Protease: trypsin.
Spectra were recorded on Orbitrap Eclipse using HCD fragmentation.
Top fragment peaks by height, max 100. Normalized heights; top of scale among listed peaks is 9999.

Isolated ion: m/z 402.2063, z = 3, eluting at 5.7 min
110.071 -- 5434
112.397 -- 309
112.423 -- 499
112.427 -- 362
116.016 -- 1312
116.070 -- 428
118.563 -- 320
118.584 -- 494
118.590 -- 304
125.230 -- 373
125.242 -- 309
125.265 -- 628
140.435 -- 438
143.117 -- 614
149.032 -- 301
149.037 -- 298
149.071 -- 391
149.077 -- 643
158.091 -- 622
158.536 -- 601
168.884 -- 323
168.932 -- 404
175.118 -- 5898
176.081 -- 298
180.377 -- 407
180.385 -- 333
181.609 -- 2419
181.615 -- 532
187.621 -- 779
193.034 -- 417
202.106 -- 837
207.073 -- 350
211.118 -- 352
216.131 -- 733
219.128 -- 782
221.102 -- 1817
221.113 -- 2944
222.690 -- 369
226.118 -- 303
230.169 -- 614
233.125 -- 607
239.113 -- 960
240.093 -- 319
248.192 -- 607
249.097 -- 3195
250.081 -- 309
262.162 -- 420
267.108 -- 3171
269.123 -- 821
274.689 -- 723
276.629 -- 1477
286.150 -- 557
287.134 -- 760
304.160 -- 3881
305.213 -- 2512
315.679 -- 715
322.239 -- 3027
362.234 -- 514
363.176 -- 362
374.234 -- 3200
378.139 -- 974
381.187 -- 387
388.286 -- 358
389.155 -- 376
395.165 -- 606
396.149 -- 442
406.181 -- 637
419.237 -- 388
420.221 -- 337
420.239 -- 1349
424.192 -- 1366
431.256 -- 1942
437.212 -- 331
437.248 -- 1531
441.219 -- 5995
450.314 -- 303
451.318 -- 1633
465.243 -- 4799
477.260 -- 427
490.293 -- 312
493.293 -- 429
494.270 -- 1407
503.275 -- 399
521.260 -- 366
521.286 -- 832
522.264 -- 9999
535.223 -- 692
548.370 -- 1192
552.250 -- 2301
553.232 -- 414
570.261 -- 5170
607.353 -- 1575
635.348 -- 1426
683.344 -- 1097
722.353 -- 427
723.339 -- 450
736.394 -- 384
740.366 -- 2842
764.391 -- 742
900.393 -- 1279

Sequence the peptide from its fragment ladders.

At charge 3+, a precursor m/z of 402.2063 gives a neutral mass of 1203.597 Da.

y series read C-terminus first; origin at water plus a proton (19.018):
y1 175.118: +156.100 = R
y2 304.160: +129.042 = E
y3 441.219: +137.059 = H
y4 570.261: +129.042 = E
y5 683.344: +113.083 = L/I
y6 740.366: +57.022 = G
MH+ minus the last y ion: 464.24 = C(+57.02) with the terminal +304.21

b ladder, read from the N-terminal end, beginning with a proton (1.007):
b1 465.243: +464.236 = C(+57.02) with the terminal +304.21
b2 522.264: +57.021 = G
b3 635.348: +113.084 = L/I
b4 764.391: +129.043 = E
Beyond the last b ion, up to the whole peptide (MH+, less water): 422.20 = residues not identified by this step

Result: (tmtpro)-C(cam)GLEHER, 1203.599 Da (calculated). The masses do not tell L from I, so that choice is not read from the ladders.

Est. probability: 0.99
Assignments: 522.26 b2; 441.22 y3; 175.12 y1; 110.07 immonium H; 570.26 y4; 465.24 b1; 304.16 y2; 249.10 internal-EH-H2O; 267.11 internal-EH; 221.11 y3++; 740.37 y6; 305.21 whole tag; 552.25 y4-H2O; 607.35 a3; 437.25 a1; 276.63 y4-H2O++; 635.35 b3; 494.27 a2; 424.19 y3-NH3; 683.34 y5; 378.14 internal-EHE-H2O; 239.11 internal-EH-CO; 287.13 y2-NH3; 764.39 b4; 158.09 y1-NH3; 286.15 y2-H2O; 723.34 y6-NH3; 396.15 internal-EHE; 722.35 y6-H2O; 553.23 y4-NH3; 736.39 a4; 437.21 internal-GLEH